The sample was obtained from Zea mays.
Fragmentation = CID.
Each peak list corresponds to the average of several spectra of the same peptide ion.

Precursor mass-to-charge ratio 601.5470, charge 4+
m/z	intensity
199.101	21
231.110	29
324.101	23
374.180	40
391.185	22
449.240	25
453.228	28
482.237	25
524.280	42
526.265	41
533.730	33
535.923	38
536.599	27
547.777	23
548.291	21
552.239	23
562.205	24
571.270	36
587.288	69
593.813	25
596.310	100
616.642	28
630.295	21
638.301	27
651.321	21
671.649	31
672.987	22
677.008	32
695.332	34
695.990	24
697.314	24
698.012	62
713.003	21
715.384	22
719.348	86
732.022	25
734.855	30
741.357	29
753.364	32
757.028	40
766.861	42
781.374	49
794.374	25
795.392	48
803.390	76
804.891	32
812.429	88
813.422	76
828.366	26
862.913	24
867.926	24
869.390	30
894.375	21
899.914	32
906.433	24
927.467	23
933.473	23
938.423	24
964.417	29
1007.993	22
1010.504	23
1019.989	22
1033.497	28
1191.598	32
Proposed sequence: FTAATLEHGM(+15.99)HPPNAPKPEWR (prob. 0.90)
PTMs: oxidation on M10
Monoisotopic mass: 2402.1590 Da
Species: Zea mays
Order taken from the database: F1-A3, T5-L6, E7-H8, G9-H11, P13-A15, P18-R21
Peaks accounted for: 231.11 = b2-H2O; 391.19 = b4; 547.78 = y9++; 587.29 = y4; 596.31 = y10++; 671.65 = y17+++; 695.33 = y18+++; 715.38 = y5; 734.86 = y13-CH4SO++; 766.86 = y13++; 795.39 = y6-NH3; 812.43 = y6; 813.42 = y6 iso1; 899.91 = y15++; 1033.50 = y18-H2O++; 1191.60 = y10